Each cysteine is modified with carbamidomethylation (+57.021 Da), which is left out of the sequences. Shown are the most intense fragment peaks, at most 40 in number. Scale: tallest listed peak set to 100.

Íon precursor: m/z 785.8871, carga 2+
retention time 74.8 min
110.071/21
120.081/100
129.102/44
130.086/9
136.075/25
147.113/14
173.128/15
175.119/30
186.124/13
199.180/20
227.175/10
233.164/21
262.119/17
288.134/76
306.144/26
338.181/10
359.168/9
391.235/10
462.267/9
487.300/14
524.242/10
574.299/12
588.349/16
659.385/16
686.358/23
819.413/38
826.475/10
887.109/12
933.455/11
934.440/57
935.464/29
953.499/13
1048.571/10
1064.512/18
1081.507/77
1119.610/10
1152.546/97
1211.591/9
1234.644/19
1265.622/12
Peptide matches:
#1 GTFIAFDCATAQLR (99%)
Molecular formula: C69H107N19O21S
Explained intensity: 56%
Bonds covered: 9 of 13
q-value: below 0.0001
Source protein: (S)-3-amino-2-methylpropionate transaminase (A0A7M7LMN5)
Organism: Nasonia vitripennis
Measured neutral mass: 1569.760 Da
Residues whose order the peaks leave open: G1-F3, A11-L13
Assigned peaks: 120.081: F immonium; 1152.546: y10; 1081.507: y9; 288.134: b3-H2O; 934.440: y8; 819.413: y7; 175.119: y1; 306.144: b3; 588.349: y5; 659.385: y6; 487.300: y4; 1265.622: y11
Probable second peptide in the scan: SLHDALCVLTSTVR (2+, m/z 786.41): 338.181: b3; 462.267: y4; 524.242: b5; 1234.644: y11

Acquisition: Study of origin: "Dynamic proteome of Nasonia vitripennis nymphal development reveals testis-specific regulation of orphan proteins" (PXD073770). Species of origin: Nasonia vitripennis. The digesting enzyme was trypsin. The mass spectrometer used for acquisition was Q Exactive HF.